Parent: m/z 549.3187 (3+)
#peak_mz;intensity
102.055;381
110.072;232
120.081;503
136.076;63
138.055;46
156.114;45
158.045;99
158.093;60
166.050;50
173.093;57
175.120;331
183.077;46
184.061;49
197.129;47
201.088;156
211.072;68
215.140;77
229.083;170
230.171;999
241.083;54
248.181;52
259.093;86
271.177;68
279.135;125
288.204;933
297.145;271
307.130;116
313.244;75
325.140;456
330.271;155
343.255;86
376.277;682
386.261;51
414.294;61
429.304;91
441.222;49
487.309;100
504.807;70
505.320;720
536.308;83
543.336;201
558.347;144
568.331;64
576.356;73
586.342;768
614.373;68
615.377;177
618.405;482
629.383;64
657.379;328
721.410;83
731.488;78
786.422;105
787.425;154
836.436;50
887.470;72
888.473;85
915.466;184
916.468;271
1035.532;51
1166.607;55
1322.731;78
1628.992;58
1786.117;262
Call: (tmt)-GAK(succ)AEEILEK(tmt) (strong, 90%)
Modifications: a TMT 6/10/11-plex tag on the N-terminus, succinylation on K3 and a TMT 6/10/11-plex tag on K10
Chemical formula: C67[13C]8H126N14[15N]2O24
Explained intensity: 44%
Backbone bonds with an ion: 7 of 9
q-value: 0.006
Protein: Large ribosomal subunit protein uL5 (RPL11, P62913)
Position in protein: 76-85
Species: Homo sapiens
Neutral mass: 1644.934 Da
Peak annotations: cleaved tag = 230.171, b3 = 586.342, y2 = 505.320, y1 = 376.277, y3 = 618.405, E immonium = 102.055, b4 = 657.379, b6 = 915.466, a3 = 558.347, b5 = 786.422, y2-H2O = 487.309, y4 = 731.488, a6 = 887.470, b3-H2O = 568.331, a4 = 629.383

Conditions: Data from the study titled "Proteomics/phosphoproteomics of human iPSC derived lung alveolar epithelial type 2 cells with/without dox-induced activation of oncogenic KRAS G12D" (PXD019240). The biological source of the sample is Homo sapiens. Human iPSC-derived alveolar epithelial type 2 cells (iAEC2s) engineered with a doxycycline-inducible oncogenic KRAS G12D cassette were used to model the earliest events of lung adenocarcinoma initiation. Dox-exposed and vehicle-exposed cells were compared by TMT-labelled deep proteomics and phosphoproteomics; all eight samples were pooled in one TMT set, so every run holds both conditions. Conditions of this sample: strain: iPSC line with NKX2-1 GFP and SFTPC tdTomato reporters; material: iPSC-derived alveolar epithelial type 2 cells; genotype: doxycycline-inducible KRAS G12D in AAVS1; extract: whole proteome; tmt mix: doxycycline vs vehicle. Peptides were produced with trypsin as the protease. Instrument of acquisition: Q Exactive HF-X. Note that fragments of known charge are reported as if singly charged.